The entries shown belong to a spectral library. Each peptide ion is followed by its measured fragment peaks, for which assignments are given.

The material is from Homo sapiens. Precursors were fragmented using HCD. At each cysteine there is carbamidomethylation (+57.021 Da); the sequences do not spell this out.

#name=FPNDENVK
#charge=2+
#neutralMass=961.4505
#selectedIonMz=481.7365
n	Product m/z	RelativeIntensity	Ion
1	115.088	20
2	120.082	608	Imm-F
3	129.103	129	y1-H2O
4	130.087	99	y1-NH3
5	136.077	26
6	147.114	154	y1
7	167.083	28
8	175.121	12
9	184.110	24	int PN-CO
10	186.125	16
11	187.145	13
12	212.105	81	int PN
13	217.135	129	a2
14	226.121	16
15	230.079	34	int ND
16	244.095	24	int EN
17	245.130	70	b2
18	246.183	44	y2
19	327.132	63	int PND
20	339.205	17
21	342.096	13
22	342.649	15
23	343.202	17	y3-NH3
24	357.216	18
25	359.123	75	int NDE
26	360.227	72	y3
27	399.196	19	y7-H2O++
28	399.689	148	y7-NH3++
29	408.202	999	y7++
30	430.282	13
31	456.176	37	int PNDE
32	458.189	14	int DENV
33	471.259	28	y4-H2O
34	473.165	64	int NDEN
35	473.225	16	precursor-NH3++
36	474.160	13
37	474.209	14
38	489.271	109	y4
39	527.216	13
40	535.185	14
41	536.172	13
42	544.239	13
43	553.192	47
44	555.208	26
45	570.219	80	int PNDEN
46	572.235	58
47	573.230	17
48	603.242	15	b5
49	604.299	189	y5
50	641.293	27
51	652.260	35
52	669.289	72	int PNDENV
53	683.310	13
54	684.291	20
55	701.317	85	y6-NH3
56	717.282	24
57	718.342	591	y6
58	729.308	27
59	788.364	12
60	798.366	31	y7-NH3
61	815.396	339	y7
Posterior probability: 0.99

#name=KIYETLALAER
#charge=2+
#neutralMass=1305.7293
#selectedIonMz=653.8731
n	Product m/z	RelativeIntensity	Ion
1	129.103	999
2	130.065	77
3	130.086	12
4	132.081	16
5	136.076	57	Imm-Y
6	147.113	46
7	159.092	123
8	170.060	81
9	175.119	151	y1
10	195.088	27
11	197.165	156
12	202.086	13
13	213.124	16
14	214.098	13
15	224.175	64	b2-H2O
16	225.160	53	b2-NH3
17	242.186	158	b2
18	247.145	54
19	248.106	14
20	249.159	34	int IY-CO
21	258.147	27
22	276.156	28
23	277.156	28	int IY
24	285.088	124
25	293.114	27	int YE
26	302.114	65
27	304.162	40	y2
28	341.220	27
29	355.071	41
30	375.201	94	y3
31	377.254	15	a3
32	387.239	41	b3-H2O
33	388.222	13	b3-NH3
34	389.243	46
35	392.161	12
36	394.162	13	int YET
37	405.251	51	b3
38	420.156	45
39	476.282	30
40	488.284	112	y4
41	506.300	12	a4
42	516.287	13	b4-H2O
43	517.273	13
44	534.289	47	b4
45	540.217	12
46	559.320	213	y5
47	563.317	45
48	617.332	16	b5-H2O
49	635.342	15	b5
50	645.364	17	precursor-NH3++
51	672.407	151	y6
52	677.359	75
53	748.421	37	b6
54	773.452	279	y7
55	819.456	33	b7
56	820.471	13
57	884.472	13
58	886.891	12
59	902.494	239	y8
60	932.546	13	b8
61	1065.559	937	y9
62	1132.624	27	b10
63	1133.641	35
64	1178.643	347	y10
Posterior probability: 0.99

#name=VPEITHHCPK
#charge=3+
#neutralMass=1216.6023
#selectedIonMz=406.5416
n	Product m/z	RelativeIntensity	Ion
1	86.097	746	Imm-L/I
2	87.056	120
3	88.040	49
4	97.309	52
5	102.055	172	Imm-E
6	110.072	518	Imm-H
7	120.081	554
8	127.087	46
9	129.103	573	y1-H2O
10	130.086	167	y1-NH3
11	133.042	57	Imm-C(cam)
12	136.076	258
13	147.113	296	y1
14	159.076	54
15	169.098	44
16	175.119	132
17	185.165	116
18	186.124	93
19	197.129	60	b2
20	199.108	340	int PE-CO
21	212.880	62
22	215.139	142	int IT
23	226.155	122	y2-H2O
24	227.103	567	int PE
25	244.166	389	y2
26	271.130	161	y4++
27	275.653	43
28	285.167	179
29	298.098	215	int HC
30	339.660	183	y5++
31	340.190	48
32	367.517	56
33	367.849	64
34	373.519	999	y9+++
35	390.183	90	y6++
36	404.197	265	y3
37	437.724	49	y7-H2O++
38	438.194	213
39	441.231	49	int PEIT
40	446.728	227	y7++
41	484.251	56
42	488.294	169
43	492.729	49
44	502.241	277	y8-H2O++
45	510.278	52
46	511.247	352	y8++
47	535.743	61
48	541.255	360	y4
49	545.829	51
50	550.297	60
51	550.767	132	y9-H2O++
52	552.276	45
53	559.775	857	y9++
54	574.277	113
55	578.293	146	int PEITH
56	649.284	50
57	678.312	189	y5
58	715.354	48	int PEITHH
59	731.415	61
60	738.460	96
61	779.358	374	y6
62	875.380	126
63	892.447	213	y7
64	1021.483	57	y8
Posterior probability: 0.99

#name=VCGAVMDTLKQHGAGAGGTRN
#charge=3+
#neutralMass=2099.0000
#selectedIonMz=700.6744
n	Product m/z	RelativeIntensity	Ion
1	102.056	26
2	110.072	23	Imm-H
3	117.103	280
4	133.043	35	Imm-C(cam)
5	136.076	44
6	143.118	59
7	175.119	32
8	218.060	55	int CG
9	226.119	101
10	228.135	66	int GAV
11	232.111	204	a2
12	239.095	40
13	241.092	14
14	243.080	133
15	245.077	42
16	260.106	443	b2
17	263.087	12
18	289.096	265	int CGA
19	317.128	199	b3
20	327.203	13
21	360.170	139	a4
22	388.165	381	b4
23	390.209	34	y3
24	392.198	41
25	459.239	74	a5
26	487.235	73	b5
27	491.213	12
28	507.312	13
29	518.270	58
30	519.205	30
31	577.293	86	y12++
32	589.306	30
33	614.640	26
34	618.274	27	b6
35	633.834	67	y13++
36	646.327	224
37	661.646	32
38	661.976	56
39	667.651	236	y20+++
40	684.361	239	y14++
41	688.337	13
42	689.998	23
43	733.359	14	y15-NH3++
44	741.873	311	y15++
45	783.387	187
46	798.390	59	y16-H2O++
47	807.395	704	y16++
48	836.398	24
49	848.415	28	y17-NH3++
50	856.929	442	y17++
51	863.933	23
52	864.437	28
53	892.447	150	y18++
54	894.424	31
55	911.446	131
56	920.958	999	y19++
57	930.465	25
58	993.451	25
59	1000.972	133	y20++
60	1153.582	67	y12
61	1154.570	30
62	1195.577	34
63	1266.651	13
64	1482.735	25	y15
Posterior probability: 0.98